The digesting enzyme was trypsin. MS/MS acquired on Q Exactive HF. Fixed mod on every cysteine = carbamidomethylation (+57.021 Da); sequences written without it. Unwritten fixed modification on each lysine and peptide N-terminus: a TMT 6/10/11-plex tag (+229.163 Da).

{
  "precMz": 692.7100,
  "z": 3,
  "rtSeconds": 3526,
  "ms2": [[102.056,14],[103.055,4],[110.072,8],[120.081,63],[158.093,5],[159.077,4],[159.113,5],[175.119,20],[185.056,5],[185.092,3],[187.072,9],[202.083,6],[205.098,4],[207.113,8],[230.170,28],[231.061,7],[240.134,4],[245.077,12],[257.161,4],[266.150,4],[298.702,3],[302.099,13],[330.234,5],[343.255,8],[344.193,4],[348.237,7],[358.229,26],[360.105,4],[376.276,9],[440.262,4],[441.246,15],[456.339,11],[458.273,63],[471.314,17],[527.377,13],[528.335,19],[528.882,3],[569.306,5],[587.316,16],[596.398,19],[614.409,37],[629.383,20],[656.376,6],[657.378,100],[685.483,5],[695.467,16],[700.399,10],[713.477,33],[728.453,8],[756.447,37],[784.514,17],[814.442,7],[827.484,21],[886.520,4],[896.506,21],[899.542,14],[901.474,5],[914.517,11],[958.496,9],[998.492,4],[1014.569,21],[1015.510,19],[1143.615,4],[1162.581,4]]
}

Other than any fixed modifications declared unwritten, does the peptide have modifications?
No, none to report.

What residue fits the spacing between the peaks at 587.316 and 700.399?
Gap of 113.083 observed, consistent with residue mass 113.084 for leucine or isoleucine (L/I).

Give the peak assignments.
102.06 (imm. E), 120.08 (imm. F), 158.09 (y1-NH3+), 159.08 (internal-AS), 175.12 (y1+), 185.09 (internal-PS), 187.07 (internal-GE), 202.08 (internal-SN), 205.10 (internal-FG), 230.17 (whole tag), 257.16 (y2-NH3+), 330.23 (a1+), 344.19 (y3-NH3+), 358.23 (b1+), 440.26 (y4-H2O+), 441.25 (y4-NH3+), 458.27 (y4+), 471.31 (b2+), 528.34 (b3+), 569.31 (y5-H2O+), 587.32 (y5+), 629.38 (a4+), 657.38 (b4+), 700.40 (y6+), 728.45 (a5+), 756.45 (b5+), 814.44 (y7+), 827.48 (b6+), 886.52 (a7+), 896.51 (b7-H2O+), 901.47 (y8+), 914.52 (b7+), 958.50 (y9+), 998.49 (y10-NH3+), 1015.51 (y10+), 1162.58 (y11+)

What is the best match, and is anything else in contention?
QLGEVASFGGSNIEPSVR (90%)